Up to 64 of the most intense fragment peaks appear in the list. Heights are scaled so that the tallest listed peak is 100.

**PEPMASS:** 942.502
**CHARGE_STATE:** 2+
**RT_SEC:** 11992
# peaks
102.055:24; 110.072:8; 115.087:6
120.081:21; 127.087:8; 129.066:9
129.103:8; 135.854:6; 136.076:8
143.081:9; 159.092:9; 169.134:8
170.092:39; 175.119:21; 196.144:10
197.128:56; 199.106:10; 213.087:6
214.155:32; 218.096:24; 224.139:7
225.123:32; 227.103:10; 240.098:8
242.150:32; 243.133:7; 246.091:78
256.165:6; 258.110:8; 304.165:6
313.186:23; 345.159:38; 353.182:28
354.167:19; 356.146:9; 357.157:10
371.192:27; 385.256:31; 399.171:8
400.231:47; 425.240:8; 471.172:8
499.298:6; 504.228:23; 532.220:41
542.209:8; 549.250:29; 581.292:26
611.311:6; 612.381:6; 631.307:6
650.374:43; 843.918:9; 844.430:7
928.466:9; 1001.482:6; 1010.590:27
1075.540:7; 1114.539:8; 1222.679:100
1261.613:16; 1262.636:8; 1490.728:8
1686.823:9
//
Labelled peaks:
1222.679: y11
246.091: b2
400.231: y3
345.159: b3
549.250: b5
1010.590: y9
218.096: a2
102.055: imm(E)
175.119: y1
120.081: imm(F)
499.298: y4
304.165: int. VFG
612.381: y5
Assignment: [Carbamidomethyl]-GMVFGIPDGVLELVPQR
Confidence in the match: moderate

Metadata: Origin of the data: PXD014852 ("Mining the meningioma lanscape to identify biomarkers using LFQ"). Origin (species): Homo sapiens. The proteins had been digested by trypsin. Fragment spectra were generated by HCD and measured on Q Exactive.